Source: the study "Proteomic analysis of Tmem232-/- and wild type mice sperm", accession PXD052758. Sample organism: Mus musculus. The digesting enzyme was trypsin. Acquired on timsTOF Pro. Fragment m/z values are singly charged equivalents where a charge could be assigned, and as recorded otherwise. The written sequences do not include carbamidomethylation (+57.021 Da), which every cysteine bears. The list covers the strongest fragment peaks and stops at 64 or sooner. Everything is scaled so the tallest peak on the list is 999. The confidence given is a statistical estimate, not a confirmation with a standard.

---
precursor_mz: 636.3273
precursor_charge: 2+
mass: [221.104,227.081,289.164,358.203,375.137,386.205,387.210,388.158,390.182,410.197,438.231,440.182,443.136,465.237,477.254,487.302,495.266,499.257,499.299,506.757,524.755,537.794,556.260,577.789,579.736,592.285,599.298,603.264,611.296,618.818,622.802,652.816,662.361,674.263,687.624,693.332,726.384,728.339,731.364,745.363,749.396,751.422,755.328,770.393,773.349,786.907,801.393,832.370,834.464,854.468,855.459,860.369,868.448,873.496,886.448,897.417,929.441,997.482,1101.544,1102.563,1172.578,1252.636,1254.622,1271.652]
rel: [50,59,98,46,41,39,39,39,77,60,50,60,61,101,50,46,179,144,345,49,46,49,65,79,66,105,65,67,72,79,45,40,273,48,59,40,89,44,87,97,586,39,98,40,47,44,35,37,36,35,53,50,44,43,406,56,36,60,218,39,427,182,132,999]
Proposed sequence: VASQHSYPLNR
Certainty: 99%
Molecular formula: C55H86N18O17 | Calculated monoisotopic mass: 1270.6418 Da | Mass error: -1.4 ppm | Bonds covered: 7 of 10 | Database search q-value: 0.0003
Annotated peaks: y2 (289.16), b4 (386.21), y4 (499.30), y10-18(2+) (577.79), b6-18 (592.29), y5 (662.36), a7 (745.36), y6 (749.40), b7 (773.35), y7-18 (868.45), y7 (886.45), y8-17 (997.48), y9 (1101.54), y10 (1172.58), parent (1271.65)